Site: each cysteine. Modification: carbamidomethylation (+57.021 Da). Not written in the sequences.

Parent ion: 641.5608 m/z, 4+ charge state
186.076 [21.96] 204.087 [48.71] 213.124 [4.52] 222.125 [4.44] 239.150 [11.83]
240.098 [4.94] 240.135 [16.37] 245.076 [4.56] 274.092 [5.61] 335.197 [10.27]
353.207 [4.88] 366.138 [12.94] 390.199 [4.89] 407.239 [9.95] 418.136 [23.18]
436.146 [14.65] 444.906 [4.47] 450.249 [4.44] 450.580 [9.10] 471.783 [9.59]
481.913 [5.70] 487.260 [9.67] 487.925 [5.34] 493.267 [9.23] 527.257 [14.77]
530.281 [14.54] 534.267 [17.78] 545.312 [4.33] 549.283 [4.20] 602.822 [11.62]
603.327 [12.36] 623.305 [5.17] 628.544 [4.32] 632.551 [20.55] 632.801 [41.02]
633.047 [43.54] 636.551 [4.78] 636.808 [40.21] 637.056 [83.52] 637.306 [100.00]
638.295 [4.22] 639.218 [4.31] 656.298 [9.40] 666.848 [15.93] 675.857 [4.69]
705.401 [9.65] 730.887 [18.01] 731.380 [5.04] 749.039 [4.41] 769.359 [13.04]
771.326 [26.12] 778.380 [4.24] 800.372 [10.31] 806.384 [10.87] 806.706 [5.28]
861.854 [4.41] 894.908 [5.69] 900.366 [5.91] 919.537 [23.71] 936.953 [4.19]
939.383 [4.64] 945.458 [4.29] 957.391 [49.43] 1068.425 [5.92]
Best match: QKVEKVKHEDQQQGEDEHQDK with an M+1 precursor, 0.90
PTMs: none
Theoretical neutral mass: 2561.2106 Da
Bonds covered: 10 of 20
Protein match: Beta-casein (CSN2, P05814)
Organism: Homo sapiens
Measured neutral mass: 2562.214 Da (M+1 peak)
Matched peaks:
* 390.199 = y3
* 527.257 = y4
* 656.298 = y5
* 771.326 = y6
* 900.366 = y7
* 957.391 = y8
* 861.854 = y14(2+)
* 769.359 = y19(3+)
* 450.580 = b11(3+)
* 493.267 = b12(3+)
* 638.295 = y5-18
* 939.383 = y8-18
* 1068.425 = y9-17
* 239.150 = b2-18
* 240.135 = b2-17
* 545.312 = b9-17(2+)
* 602.822 = b10-17(2+)
* 666.848 = b11-17(2+)
* 730.887 = b12-17(2+)
* 945.458 = b16-17(2+)
* 636.808 = prec-18(4+)
* 637.056 = prec-17(4+)
* 603.327 = b10-17(2+) iso1
* 637.306 = prec-17(4+) iso1

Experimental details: This one is from Homo sapiens. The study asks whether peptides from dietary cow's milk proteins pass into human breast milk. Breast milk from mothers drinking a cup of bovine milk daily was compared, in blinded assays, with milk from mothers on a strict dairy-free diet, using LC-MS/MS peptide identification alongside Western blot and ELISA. Sample conditions: material: breast milk. Digestion: trypsin. Note that fragmentation was by HCD.